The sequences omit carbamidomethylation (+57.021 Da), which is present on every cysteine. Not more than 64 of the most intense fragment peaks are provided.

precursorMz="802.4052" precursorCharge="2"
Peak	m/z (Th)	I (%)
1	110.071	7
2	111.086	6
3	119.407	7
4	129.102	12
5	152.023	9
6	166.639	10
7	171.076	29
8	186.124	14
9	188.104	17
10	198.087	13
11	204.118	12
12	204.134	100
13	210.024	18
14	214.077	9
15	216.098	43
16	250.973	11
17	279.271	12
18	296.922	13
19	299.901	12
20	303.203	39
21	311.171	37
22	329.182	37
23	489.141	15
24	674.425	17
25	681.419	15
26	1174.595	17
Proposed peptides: {"QSLTSGGNQQASAAVGK": 0.90}
Elemental formula: C64H110N22O26 | Share of listed intensity explained: 59% | Bond coverage: 4 of 16 | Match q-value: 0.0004 | From protein: Large ribosomal subunit protein uL18 (rplR, Q31L22) | Measured neutral mass: 1602.796 Da
Explained peaks:
y2 204.13
y3 303.20
b2 216.10
b3 329.18
y1-H2O 129.10
y2-H2O 186.12
b2-H2O 198.09
b3-H2O 311.17
a2 188.10

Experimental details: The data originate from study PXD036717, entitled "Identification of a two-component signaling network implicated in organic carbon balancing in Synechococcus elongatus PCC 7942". Material from Synechococcus elongatus PCC 7942 = FACHB-805 was analysed. The study looks for two-component signaling proteins in Synechococcus elongatus PCC 7942 that may sense sugar or energy status, using a strain engineered to export sucrose (CscB-SPS). Proximity labeling with APEX2 fused to RpaA, CikB, ManS or NblS mapped the protein interactors of each factor against the parent strain without the fusion. The runs here are combined search outputs for each bait-versus-control comparison. Conditions of this sample: strain: PCC 7942; material: cells; genotype: sucrose export strain (CscB-SPS); extract: streptavidin-enriched biotinylated proteins; comparison: ManS-APEX2 bait versus parent strain without fusion. The sample was digested using trypsin. The mass spectrometer was Q Exactive. Fragment peaks have been charge-reduced to 1+ wherever their charge could be determined.